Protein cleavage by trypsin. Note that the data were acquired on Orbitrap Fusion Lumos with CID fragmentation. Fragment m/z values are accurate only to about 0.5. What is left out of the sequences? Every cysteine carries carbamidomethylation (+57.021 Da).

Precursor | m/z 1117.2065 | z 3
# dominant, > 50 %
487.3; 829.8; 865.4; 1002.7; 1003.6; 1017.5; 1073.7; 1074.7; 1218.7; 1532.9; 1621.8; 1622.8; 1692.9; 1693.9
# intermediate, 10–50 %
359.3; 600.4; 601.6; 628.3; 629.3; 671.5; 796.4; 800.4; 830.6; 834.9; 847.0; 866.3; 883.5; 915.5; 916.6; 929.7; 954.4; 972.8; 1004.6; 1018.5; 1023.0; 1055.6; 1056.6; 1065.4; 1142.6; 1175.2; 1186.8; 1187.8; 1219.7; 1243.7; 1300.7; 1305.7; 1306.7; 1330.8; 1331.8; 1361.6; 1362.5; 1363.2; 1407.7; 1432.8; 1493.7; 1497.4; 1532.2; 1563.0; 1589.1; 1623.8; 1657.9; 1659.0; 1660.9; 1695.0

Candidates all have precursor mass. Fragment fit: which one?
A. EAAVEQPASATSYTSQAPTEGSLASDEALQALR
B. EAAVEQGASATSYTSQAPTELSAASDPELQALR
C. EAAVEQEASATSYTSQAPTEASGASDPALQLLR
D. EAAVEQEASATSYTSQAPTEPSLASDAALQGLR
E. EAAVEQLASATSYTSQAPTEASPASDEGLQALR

Which one? A, EAAVEQPASATSYTSQAPTEGSLASDEALQALR. Matched b and y ions by option: 26 for A, 8 for B, 3 for C, 4 for D and 6 for E.

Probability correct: 0.99
Interpreted peaks: 359.3 (y(3)), 487.3 (y(4)), 600.4 (y(5)), 671.5 (y(6)), 800.4 (y(7)), 915.5 (y(8)), 1002.7 (y(9)), 1073.7 (y(10)), 1186.8 (y(11)), 1330.8 (y(13)), 1657.9 (y(16)), 829.8 (y(16)^2), 972.8 (y(19)^2), 1023.0 (y(20)^2), 1361.6 (y(27)^2), 628.3 (b(6)), 796.4 (b(8)), 883.5 (b(9)), 954.4 (b(10)), 1055.6 (b(11)), 1142.6 (b(12)), 1305.7 (b(13)), 1493.7 (b(15)), 1621.8 (b(16)), 1692.9 (b(17)), 847.0 (b(17)^2), 1532.2 (b(31)^2), 1056.6 (y(10)-NH3), 865.4 (y(17)^2 or b(9)-H2O), 601.6 (y(5) 13C), 916.6 (y(8) 13C), 1003.6 (y(9) 13C), 1074.7 (y(10) 13C), 1306.7 (b(13) 13C), 1331.8 (y(13) 13C)